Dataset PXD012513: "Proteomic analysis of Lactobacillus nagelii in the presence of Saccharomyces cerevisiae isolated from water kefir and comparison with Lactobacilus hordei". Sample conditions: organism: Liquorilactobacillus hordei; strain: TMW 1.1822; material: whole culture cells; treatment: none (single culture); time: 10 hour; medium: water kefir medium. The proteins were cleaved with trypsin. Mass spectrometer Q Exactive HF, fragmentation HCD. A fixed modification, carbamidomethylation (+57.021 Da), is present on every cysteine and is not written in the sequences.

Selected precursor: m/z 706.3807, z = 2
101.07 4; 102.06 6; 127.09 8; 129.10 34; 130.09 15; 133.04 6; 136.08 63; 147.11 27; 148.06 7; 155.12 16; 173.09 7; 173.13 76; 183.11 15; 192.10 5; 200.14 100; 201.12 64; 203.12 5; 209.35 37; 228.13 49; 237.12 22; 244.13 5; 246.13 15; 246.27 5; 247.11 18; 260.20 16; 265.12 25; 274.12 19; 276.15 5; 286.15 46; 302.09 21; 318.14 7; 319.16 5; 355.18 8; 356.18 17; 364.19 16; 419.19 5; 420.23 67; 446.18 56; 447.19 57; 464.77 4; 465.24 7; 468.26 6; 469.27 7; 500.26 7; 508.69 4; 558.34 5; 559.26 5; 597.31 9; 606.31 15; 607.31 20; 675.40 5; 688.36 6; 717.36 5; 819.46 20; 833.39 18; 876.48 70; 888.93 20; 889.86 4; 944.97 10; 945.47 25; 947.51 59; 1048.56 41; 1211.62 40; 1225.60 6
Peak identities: y1 (147.11), y2 (260.20), y6 (675.40), y8 (819.46), y9 (876.48), y10 (947.51), y11 (1048.56), y12 (1211.62), y12++ (606.31), b2 (201.12), b3 (364.19), b4 (465.24), y1-H2O (129.10), y1-NH3 (130.09), y12-H2O++ (597.31), b2-H2O (183.11), a2 (173.13), Imm-Y (136.08)
Best match: TVYTAGGSLNSTIK (confidence 90%)
PTMs: none | Theoretical neutral mass: 1410.7355 Da | Matched intensity: 42% | Cleavages seen: 8 of 13 | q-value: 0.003 | Taxon: Liquorilactobacillus hordei | Order not fixed by the main ion series: T1-V2, G7-S8, L9-T12